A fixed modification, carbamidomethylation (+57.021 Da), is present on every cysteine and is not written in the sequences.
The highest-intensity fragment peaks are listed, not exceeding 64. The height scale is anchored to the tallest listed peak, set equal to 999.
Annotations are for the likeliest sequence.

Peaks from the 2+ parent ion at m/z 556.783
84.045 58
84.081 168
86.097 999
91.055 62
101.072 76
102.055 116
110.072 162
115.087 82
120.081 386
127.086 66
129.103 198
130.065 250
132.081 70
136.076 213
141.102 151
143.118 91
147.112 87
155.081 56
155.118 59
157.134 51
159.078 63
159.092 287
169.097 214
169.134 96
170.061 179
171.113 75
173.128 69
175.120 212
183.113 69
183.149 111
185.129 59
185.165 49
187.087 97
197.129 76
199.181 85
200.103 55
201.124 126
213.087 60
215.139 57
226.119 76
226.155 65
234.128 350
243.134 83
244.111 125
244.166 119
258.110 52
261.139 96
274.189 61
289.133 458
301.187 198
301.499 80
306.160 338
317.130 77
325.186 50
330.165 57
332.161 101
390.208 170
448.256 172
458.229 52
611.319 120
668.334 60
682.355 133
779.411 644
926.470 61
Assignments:
y1+	147.112
y2+	244.166
y3+	301.187
y4+	448.256
y5+	611.319
y5++	306.160
y6+	682.355
y7+	779.411
y7++	390.208
y8+	926.470
y1-H2O+	129.103
y2-H2O+	226.155
PAY internal	332.161
K-NH3 immonium	84.081
F immonium	120.081
Y immonium	136.076
W immonium	159.092
Sequences that fit: {"WFPAYFGPK": "99%"}
Modified residues: none; Molecular formula: C59H73N11O11; Monoisotopic mass: 1111.5491 Da; Cleavages seen: 8 of 8; Protein: Integral membrane protein (OGH68_04075, A0ABY6I185); Location: 698-706; Measured neutral mass: 1111.551 Da; Order taken from the database: none

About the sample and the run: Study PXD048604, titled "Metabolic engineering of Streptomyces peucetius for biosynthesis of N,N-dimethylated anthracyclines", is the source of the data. Species sampled: Streptomyces peucetius subsp. caesius. Protease: trypsin. Acquired on Q Exactive HF with HCD.